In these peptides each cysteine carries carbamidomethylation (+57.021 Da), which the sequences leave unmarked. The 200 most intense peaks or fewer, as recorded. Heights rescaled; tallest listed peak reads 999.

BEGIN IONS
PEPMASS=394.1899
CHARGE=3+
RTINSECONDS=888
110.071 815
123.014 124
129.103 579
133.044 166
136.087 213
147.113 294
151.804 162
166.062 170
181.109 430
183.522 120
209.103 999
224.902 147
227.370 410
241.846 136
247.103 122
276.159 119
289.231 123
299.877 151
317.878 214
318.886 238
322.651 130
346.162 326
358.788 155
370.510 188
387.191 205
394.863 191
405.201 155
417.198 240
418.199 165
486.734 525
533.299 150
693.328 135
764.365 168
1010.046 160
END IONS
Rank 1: AHHAACKEEK [99%]
Elemental formula: C48H77N17O16S | Mass error: +2.0 ppm | Share of listed intensity explained: 64% | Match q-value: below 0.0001 | From protein: Protein kinase C and casein kinase substrate in neurons protein 2 (PACSIN2, Q9UNF0) | Neutral mass: 1179.548 Da
Identified fragments: imm(H) (110.07) | y1-18 (129.10) | imm(C(cam)) (133.04) | y1 (147.11) | a2 (181.11) | b2 (209.10) | y2 (276.16) | b3 (346.16) | y9(3+) (370.51) | y3-18 (387.19) | y3 (405.20) | b4 (417.20) | y8(2+) (486.73) | y4 (533.30) | y5 (693.33) | y6 (764.37)

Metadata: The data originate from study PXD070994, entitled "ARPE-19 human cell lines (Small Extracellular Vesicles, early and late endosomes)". The sample comes from Homo sapiens. The enzyme used for digestion was trypsin. The peptides were measured on Q Exactive HF.